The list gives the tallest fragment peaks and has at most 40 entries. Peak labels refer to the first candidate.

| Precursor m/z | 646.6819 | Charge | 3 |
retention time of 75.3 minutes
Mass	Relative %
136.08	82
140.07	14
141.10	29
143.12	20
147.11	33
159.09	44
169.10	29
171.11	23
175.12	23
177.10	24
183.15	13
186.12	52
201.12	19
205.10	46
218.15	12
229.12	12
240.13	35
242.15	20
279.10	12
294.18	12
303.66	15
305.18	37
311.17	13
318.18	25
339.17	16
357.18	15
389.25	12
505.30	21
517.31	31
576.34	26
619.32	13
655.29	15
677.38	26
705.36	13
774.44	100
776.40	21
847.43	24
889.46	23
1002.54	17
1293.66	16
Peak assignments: 774.44 = y8; 136.08 = Y immonium; 205.10 = b2; 305.18 = y3; 147.11 = y1; 576.34 = y6; 677.38 = y7; 318.18 = b3; 177.10 = a2; 889.46 = y9; 171.11 = internal-GI; 505.30 = y5; 242.15 = internal-QL; 143.12 = internal-GI-CO; 201.12 = y2-NH3; 1002.54 = y10; 1293.66 = y12; 357.18 = internal-QLD; 218.15 = y2; 229.12 = internal-LD
What it could be:
#1 FGIAAK[+57.0215]YQLDPTASISAK (confidence 75%)

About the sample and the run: Species listed for the study: Caenorhabditis elegans and Homo sapiens. The digesting enzyme was trypsin. Measured on Q Exactive HF (HCD).